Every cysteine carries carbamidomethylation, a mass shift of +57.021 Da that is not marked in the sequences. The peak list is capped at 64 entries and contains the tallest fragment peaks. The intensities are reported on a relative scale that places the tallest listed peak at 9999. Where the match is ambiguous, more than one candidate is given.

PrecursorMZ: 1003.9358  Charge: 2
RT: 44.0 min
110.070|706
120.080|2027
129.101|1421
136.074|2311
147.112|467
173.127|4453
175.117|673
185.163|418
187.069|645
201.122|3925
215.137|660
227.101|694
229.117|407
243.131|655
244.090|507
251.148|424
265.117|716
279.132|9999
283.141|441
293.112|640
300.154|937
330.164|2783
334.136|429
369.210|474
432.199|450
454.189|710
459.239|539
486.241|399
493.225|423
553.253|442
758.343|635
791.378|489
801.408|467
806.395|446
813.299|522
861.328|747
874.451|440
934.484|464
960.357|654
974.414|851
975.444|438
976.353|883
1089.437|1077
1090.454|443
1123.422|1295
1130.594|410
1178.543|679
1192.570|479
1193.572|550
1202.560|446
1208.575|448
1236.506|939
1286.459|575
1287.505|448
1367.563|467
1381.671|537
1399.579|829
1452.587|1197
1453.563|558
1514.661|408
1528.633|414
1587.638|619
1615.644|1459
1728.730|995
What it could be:
- SLEYFDSETNEHYIPY (0.85)
PTMs: none | Chemical formula: C92H123N19O32 | Calculated monoisotopic mass: 2005.8582 Da | Mass error: -0.6 ppm | Explained intensity: 55% | Bonds covered: 7 of 15 | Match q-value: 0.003
Peak labels:
m/z 110.070: immonium H
m/z 120.080: immonium F
m/z 136.074: immonium Y
m/z 173.127: a2
m/z 201.122: b2
m/z 215.137: internal LE-CO
m/z 243.131: internal LE
m/z 244.090: internal NE
m/z 265.117: internal EY-CO
m/z 279.132: y2
m/z 293.112: internal EY
m/z 330.164: b3
m/z 493.225: b4
m/z 1367.563: y11
m/z 1452.587: b12
m/z 1615.644: b13
m/z 1728.730: b14

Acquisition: Conditions of this sample: organism: human gut metagenome; material: feces (ex vivo cultured gut microbiota). Digestion enzyme: trypsin. MS instrument: Orbitrap Exploris 480 | fragmentation: HCD.